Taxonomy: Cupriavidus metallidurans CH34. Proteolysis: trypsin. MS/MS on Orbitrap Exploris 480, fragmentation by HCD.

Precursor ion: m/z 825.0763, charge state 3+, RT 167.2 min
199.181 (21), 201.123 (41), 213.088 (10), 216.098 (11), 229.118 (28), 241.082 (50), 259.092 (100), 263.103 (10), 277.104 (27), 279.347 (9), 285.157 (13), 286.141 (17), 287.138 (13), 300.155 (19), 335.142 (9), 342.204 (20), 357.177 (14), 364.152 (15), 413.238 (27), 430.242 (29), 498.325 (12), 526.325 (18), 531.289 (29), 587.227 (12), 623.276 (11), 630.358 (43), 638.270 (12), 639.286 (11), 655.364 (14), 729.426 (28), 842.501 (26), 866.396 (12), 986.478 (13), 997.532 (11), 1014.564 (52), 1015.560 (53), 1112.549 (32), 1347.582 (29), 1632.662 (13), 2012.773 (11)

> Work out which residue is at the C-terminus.
Arginine, i.e. R.

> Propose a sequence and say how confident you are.
LDAHDAWGFFDAIGDLVVTGPTR
Est. probability: 99%

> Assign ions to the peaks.
| m/z | ion |
|---|---|
| 201.12 | a2 |
| 229.12 | b2 |
| 286.14 | IGD internal |
| 300.16 | b3 |
| 357.18 | DAIG internal |
| 430.24 | y4 |
| 531.29 | y5 |
| 623.28 | b6 |
| 630.36 | y6 |
| 638.27 | b11++ |
| 729.43 | y7 |
| 842.50 | y8 |
| 997.53 | y10-NH3 |
| 1014.56 | y10 |
| 1015.56 | y10 M+1 |